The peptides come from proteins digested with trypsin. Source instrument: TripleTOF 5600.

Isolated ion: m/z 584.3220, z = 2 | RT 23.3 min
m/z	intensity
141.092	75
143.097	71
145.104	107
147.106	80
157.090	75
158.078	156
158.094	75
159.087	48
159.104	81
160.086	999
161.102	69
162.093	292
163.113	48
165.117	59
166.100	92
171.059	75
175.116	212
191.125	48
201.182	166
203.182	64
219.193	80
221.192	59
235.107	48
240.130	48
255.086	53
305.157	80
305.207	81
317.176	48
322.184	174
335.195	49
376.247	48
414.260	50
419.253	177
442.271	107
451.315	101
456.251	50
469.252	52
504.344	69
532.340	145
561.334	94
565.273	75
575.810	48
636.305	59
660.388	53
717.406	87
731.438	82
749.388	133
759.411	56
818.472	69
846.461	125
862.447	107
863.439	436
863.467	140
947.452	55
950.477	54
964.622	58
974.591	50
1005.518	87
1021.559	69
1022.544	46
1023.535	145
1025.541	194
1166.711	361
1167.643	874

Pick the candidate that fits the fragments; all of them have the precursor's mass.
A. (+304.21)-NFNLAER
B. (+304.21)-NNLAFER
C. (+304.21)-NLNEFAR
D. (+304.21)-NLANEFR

Chosen: D ((+304.21)-NLANEFR).

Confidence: confident, 99%
Fragment assignments: y1 (175.116); y2 (322.184); y4 (565.273); y5 (636.305); y6 (749.388); b1 (419.253); b2 (532.340); b4 (717.406); b5 (846.461); y1-17 (158.094); y2-17 (305.157); a2 (504.344); precursor-17^2+ (575.810)